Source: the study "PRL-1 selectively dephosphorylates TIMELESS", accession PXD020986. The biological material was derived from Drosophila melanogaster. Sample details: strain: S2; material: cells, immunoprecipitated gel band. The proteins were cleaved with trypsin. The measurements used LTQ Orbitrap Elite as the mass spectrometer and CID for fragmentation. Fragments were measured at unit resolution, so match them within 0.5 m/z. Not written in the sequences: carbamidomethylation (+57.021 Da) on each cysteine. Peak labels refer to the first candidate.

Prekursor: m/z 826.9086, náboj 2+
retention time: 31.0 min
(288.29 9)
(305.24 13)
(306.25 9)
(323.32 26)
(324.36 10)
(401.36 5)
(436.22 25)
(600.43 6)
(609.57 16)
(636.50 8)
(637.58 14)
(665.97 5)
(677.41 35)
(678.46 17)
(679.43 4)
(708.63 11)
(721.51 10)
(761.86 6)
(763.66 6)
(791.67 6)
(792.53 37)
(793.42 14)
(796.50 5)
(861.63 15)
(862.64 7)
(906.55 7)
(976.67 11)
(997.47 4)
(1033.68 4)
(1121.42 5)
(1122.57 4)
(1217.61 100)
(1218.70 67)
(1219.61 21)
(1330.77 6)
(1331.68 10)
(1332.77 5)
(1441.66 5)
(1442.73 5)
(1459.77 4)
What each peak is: y_6 at 677.41; y_7 +N(deam) at 792.53; y_11 at 1217.61; y_11^2+ at 609.57; y_12 +I at 1330.77; y_12^2+ at 665.97; b_3 +GHQ at 323.32; b_4 +I at 436.22; b_8 at 861.63; b_9 +N(deam) at 976.67; y_11-18^2+ at 600.43; b_3-18 at 305.24; y_6 isotope at 678.46; y_7 isotope at 793.42; b_8 isotope at 862.64; y_11 isotope at 1218.70
Sequence: GHQIPSQIN(deam)GGYQPR
Reliability: fairly high, 85%
PTMs: deamidation on N9; Monoisotopic mass: 1651.8067 Da; Error: -2.4 ppm; Matched intensity: 70%; Bonds covered: 4 of 14; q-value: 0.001; Protein match: SD02860p (teq, Q960G6); Precursor neutral mass: 1651.803 Da; Order taken from the database: G1-Q3, P5-I8, G10-R15